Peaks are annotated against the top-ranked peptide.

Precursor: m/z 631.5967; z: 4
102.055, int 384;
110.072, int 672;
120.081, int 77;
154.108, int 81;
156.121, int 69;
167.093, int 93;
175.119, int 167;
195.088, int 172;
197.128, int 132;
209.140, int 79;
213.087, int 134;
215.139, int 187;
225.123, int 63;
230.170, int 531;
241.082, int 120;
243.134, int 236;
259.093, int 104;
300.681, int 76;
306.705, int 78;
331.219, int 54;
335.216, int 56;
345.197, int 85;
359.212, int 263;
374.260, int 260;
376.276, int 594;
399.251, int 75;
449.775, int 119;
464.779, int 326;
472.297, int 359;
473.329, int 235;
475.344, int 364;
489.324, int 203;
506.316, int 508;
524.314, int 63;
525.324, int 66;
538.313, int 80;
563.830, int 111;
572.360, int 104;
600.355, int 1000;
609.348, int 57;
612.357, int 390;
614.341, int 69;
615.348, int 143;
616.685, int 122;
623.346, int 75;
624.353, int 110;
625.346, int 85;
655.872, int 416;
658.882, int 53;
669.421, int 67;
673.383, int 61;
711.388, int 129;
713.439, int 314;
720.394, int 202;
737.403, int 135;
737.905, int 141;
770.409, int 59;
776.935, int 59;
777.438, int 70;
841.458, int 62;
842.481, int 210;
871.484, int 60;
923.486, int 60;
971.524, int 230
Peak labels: 175.119 (y1 +R) | 399.251 (y4 2+ +HQK(tmt)) | 449.775 (y5 2+ +T) | 506.316 (y6 2+ +I) | 563.830 (y7 2+ +D) | 612.357 (y8 2+ +P) | 655.872 (y9 2+ +S) | 720.394 (y10 2+ +E) | 776.935 (y11 2+ +L) | 841.458 (y12 2+ +E) | 359.212 (b1 +(tmt)-E) | 472.297 (b2 +L) | 600.355 (b3 +Q) | 713.439 (b4 +L) | 842.481 (b5 +E) | 971.524 (b6 +E) | 711.388 (y10-H2O 2+) | 331.219 (a1) | 572.360 (a3) | 197.128 (int(IT-H2O)) | 213.087 (int(PD)) | 215.139 (int(IT)) | 225.123 (int(LE-H2O)) | 241.082 (int(EE-H2O)) | 243.134 (int(LE)) | 259.093 (int(EE)) | 102.055 (immonium E) | 110.072 (immonium H) | 230.170 (tag ion) | 777.438 (y11 2+ iso1)
Shortlist:
1. (tmt)-ELQLEELESPDITHQK(tmt)R (confidence 90%)
Calculated monoisotopic mass: 2522.3746 Da | Cleavages seen: 14 of 16 | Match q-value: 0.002 | Neutral mass: 2522.358 Da | Residues the ladder does not order: H14-K16

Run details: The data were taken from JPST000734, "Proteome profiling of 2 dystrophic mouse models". The biological material was derived from Mus musculus. Conditions of this sample: strain: C57BL/6 background; material: tibialis anterior muscle; health: mixed: healthy and Duchenne muscular dystrophy models; multiplexed genotypes: wild type, mdx, mdx52 (3 mice each); fraction: IEF fraction 56. Cleavage enzyme: trypsin. Note that the data were acquired on Q Exactive with HCD fragmentation.